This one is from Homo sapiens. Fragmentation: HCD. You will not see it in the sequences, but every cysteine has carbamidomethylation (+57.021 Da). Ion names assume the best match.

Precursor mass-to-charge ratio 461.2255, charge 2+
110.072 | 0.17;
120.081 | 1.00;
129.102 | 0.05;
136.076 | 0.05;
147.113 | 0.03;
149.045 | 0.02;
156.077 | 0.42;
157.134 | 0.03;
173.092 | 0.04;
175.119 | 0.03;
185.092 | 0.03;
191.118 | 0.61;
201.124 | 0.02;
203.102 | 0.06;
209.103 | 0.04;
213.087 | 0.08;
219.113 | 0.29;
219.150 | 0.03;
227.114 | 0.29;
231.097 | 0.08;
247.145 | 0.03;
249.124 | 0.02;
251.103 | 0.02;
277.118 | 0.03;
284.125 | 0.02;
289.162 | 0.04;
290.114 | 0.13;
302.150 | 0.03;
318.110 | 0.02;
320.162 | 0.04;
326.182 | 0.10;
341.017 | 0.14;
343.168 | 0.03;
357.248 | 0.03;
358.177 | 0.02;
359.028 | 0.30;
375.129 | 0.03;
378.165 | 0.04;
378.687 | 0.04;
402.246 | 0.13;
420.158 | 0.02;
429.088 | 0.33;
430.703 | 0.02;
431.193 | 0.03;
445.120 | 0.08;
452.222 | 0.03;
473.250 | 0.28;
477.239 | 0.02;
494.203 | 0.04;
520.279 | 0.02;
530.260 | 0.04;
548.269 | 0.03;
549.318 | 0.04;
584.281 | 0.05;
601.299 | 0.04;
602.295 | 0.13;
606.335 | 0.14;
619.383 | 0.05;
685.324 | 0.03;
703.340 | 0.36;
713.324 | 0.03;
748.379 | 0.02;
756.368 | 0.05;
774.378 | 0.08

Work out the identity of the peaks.
110.072 (imm. H), 120.081 (imm. F), 156.077 (y1), 173.092 (int. AT), 191.118 (a2), 203.102 (int. TE-28), 209.103 (y2-18), 213.087 (int. TE-18), 219.113 (b2), 219.150 (int. FV-28), 227.114 (y2), 231.097 (int. TE), 247.145 (int. FV), 249.124 (int. EF-28), 277.118 (int. EF), 302.150 (b3-18), 320.162 (b3), 326.182 (y3), 343.168 (y6-18^2+), 378.165 (int. TEF), 378.687 (y7-18^2+), 431.193 (b4-18), 452.222 (precursor-18^2+), 473.250 (y4), 584.281 (y5-18), 602.295 (y5), 685.324 (y6-18), 703.340 (y6), 756.368 (y7-18), 774.378 (y7)

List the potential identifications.
FATEFVAH - almost certain, 99%